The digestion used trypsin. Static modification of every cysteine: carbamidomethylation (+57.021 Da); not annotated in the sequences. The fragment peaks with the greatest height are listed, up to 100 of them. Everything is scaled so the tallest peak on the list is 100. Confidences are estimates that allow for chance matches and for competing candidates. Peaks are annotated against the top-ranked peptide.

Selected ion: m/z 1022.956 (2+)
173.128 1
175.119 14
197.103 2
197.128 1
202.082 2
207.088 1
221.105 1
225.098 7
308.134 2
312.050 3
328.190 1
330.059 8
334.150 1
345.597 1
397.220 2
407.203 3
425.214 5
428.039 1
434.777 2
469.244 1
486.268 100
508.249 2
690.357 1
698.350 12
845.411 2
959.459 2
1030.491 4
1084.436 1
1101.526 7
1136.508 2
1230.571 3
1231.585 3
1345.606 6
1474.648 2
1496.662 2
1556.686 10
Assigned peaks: 173.128: a2, 175.119: y1, 197.103: int(SH-CO), 197.128: int(PV), 207.088: int(SH-H2O), 225.098: int(SH), 397.220: a4, 407.203: b4-H2O, 425.214: b4, 469.244: y4-NH3, 486.268: y4, 508.249: b5-CH4SO, 698.350: y6, 845.411: y7, 959.459: y8, 1030.491: y9, 1101.526: y10, 1230.571: y11, 1231.585: y11 M+1, 1345.606: y12
Interpretation: TVSHM(+15.99)QDEAANFPDPVDR
Match probability: 99%
Mods: oxidation on M5 | Chemical formula: C85H129N25O32S | Theoretical neutral mass: 2043.8956 Da | Matched intensity: 82% | Bonds covered: 10 of 17 | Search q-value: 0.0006 | Neutral mass: 2043.897 Da | Order taken from the database: T1-H4, M5-Q6, P13-D14, P15-D17